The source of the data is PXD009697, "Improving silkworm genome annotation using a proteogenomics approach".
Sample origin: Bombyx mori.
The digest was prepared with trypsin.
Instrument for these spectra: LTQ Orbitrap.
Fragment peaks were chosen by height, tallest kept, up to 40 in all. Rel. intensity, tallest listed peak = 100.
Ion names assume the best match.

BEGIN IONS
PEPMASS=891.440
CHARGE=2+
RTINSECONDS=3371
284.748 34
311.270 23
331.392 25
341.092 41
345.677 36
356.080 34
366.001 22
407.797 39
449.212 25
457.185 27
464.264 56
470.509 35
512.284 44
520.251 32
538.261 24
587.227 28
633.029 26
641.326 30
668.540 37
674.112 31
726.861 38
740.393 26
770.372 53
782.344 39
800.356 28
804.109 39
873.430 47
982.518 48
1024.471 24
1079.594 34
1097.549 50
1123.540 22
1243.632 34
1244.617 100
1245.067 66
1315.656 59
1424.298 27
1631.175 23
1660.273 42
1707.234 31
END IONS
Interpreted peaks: y4 at 512.28, y5 +Q[Deamidated] at 641.33, y6 +V at 740.39, y8 +EI at 982.52, y9 +N[Deamidated] at 1097.55, y10 +F at 1244.62, y11 +A at 1315.66, y12^2 +H at 726.86, y13^2 +S at 770.37, b5 at 538.26, b7 +FN[Deamidated] at 800.36, b4-H2O at 449.21, b5-H2O at 520.25, b7-H2O at 782.34, b9-H2O at 1024.47, b10-H2O at 1123.54
Likeliest peptide: ELSHAFN[Deamidated]EIVQ[Deamidated]FFAK
Confidence: confident, 99%
Not ruled out: none
Modified residues: deamidation on N7 and deamidation on Q11
Chemical formula: C84H120N18O25
Calculated mass: 1780.8672 Da
Cleavages seen: 9 of 14
Observed mass: 1780.865 Da
Order not shown by the fragments: E1-L2, E8-I9, F12-K15